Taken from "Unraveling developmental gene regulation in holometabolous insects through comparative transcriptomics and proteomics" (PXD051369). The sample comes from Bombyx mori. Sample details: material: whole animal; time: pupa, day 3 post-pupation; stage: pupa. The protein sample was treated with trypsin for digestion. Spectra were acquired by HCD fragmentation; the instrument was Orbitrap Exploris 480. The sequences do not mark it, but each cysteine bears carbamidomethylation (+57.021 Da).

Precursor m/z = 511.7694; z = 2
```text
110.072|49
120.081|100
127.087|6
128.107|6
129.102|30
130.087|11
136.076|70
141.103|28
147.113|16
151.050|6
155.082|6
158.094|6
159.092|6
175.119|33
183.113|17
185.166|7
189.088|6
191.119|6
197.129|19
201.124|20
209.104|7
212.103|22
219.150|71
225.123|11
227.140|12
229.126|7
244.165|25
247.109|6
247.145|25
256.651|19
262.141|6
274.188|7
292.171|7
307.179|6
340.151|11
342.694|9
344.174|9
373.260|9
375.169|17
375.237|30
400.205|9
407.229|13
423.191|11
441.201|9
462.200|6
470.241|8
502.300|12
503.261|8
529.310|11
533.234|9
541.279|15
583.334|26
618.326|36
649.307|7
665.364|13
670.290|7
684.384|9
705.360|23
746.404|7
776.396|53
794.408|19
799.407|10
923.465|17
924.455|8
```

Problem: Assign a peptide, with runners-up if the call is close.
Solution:
#1 VFASPNYPK: 0.99

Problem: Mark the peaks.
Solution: {"y1": 147.113, "y2": 244.165, "y3": 407.229, "y5": 618.326, "y6": 705.360, "y7": 776.396, "y8": 923.465, "b2": 247.145, "y1-H2O": 129.102, "y1-NH3": 130.087, "y2-NH3": 227.140, "y6-H2O^2": 344.174, "a2": 219.150, "precursor-NH3^2": 503.261, "internal-PN": 212.103, "internal-PNY": 375.169, "internal-SPNY": 462.200, "F immonium": 120.081, "Y immonium": 136.076}

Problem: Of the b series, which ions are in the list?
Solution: b2.

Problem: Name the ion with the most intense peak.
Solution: The peak at m/z 120.081 is assigned to F immonium, which represents the immonium ion of phenylalanine.